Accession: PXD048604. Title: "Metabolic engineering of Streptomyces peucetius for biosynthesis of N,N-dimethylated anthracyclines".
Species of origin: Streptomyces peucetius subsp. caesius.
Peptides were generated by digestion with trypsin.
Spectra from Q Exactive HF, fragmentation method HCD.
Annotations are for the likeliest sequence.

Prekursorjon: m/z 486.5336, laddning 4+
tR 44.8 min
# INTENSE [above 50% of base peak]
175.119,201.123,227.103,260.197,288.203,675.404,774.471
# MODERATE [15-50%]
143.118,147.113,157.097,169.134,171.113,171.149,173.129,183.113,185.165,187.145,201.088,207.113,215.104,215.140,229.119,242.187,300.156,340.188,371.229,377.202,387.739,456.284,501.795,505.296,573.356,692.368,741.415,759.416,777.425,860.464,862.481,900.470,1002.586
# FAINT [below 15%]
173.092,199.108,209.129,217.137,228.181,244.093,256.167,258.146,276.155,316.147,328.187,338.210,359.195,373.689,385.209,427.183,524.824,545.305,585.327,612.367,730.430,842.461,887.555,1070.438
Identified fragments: y1 (147.113); b2 (157.097); a3 (242.187); y2-H2O (258.146); y2 (276.155); internal TVD (316.147); internal VDI (328.187); y6++ (338.210); y3-H2O (359.195); y3 (377.202); internal DIVG (385.209); y7++ (387.739); internal LKVN(deam) (456.284); y9++ (501.795); y4 (505.296); b11++ (585.327); b6 (612.367); y6 (675.404); b7 (741.415); y7 (774.471); b8 (842.461); y8 (887.555); y9 (1002.586)
Call: GVLKVN(deam)ETVDIVGIKTEK
Estimated confidence: high, 95%
Elemental formula: C86H151N21O29
Monoisotopic mass: 1942.0987 Da
Bond coverage: 12 of 17
From protein: Elongation factor Tu (tuf, A0ABY6ICY7)
Protein positions: 237-254
Organism: Streptomyces peucetius